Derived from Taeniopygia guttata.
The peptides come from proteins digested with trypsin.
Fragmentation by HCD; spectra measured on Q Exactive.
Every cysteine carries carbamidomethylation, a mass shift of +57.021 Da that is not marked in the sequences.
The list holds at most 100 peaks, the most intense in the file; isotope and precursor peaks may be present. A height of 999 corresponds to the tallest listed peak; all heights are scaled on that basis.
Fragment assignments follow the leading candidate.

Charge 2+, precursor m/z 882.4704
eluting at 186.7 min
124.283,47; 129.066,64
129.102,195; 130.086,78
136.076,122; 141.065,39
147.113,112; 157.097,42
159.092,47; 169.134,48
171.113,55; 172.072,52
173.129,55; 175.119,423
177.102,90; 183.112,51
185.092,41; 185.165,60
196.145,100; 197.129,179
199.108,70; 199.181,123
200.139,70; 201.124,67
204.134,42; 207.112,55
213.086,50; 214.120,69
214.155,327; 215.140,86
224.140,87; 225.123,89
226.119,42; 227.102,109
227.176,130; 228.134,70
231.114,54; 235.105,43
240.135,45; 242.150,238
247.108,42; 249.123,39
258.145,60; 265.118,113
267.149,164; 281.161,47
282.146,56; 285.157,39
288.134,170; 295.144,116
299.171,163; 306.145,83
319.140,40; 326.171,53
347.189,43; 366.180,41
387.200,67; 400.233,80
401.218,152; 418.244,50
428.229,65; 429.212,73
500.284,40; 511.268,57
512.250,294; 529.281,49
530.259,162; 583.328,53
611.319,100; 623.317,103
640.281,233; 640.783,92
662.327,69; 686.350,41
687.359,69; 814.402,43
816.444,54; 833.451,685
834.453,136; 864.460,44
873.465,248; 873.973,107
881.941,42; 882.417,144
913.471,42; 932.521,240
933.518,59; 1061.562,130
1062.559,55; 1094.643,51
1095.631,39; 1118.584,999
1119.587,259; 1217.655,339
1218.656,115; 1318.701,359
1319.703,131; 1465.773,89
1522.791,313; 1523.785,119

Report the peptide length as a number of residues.
Its length is 16 residues.

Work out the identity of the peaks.
175.12 y1; 623.32 y5; 833.45 y7; 932.52 y8; 1061.56 y9; 1118.58 y10; 1217.66 y11; 1318.70 y12; 1465.77 y13; 1522.79 y14; 242.15 b2; 299.17 b3; 224.14 b2-H2O; 225.12 b2-NH3; 281.16 b3-H2O; 282.15 b3-NH3; 428.23 b4-H2O; 429.21 b4-NH3; 529.28 b5-H2O; 530.26 b5-NH3; 686.35 b7-NH3; 814.40 b8-H2O; 913.47 b9-H2O; 214.16 a2; 873.47 p-H2O(2+); 129.10 internal VG-CO; 157.10 internal VG; 169.13 internal VP-CO; 171.11 internal LG; 173.13 internal TV-CO; 183.11 internal TV-H2O; 197.13 internal VP; 201.12 internal TV; 231.11 internal FT-H2O; 240.14 internal TVG-H2O; 249.12 internal FT; 258.15 internal TVG; 288.13 internal GFT-H2O; 306.15 internal GFT; 326.17 internal EVP; 834.45 y7 13C; 873.97 p-H2O(2+) 13C; 933.52 y8 13C; 1062.56 y9 13C; 1119.59 y10 13C; 1218.66 y11 13C; 1319.70 y12 13C; 1523.79 y14 13C

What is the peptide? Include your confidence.
#1 QLGFTVGEVPISFVDR (0.99)

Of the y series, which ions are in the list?
y1, y5, y7, y8, y9, y10, y11, y12, y13 and y14.

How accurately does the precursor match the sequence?
Compared with the calculated m/z (882.4700), the error amounts to +0.5 ppm.

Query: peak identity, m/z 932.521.
The ion at m/z 932.521 is y8, corresponding to the last 8 residues (VPISFVDR), charge 1+.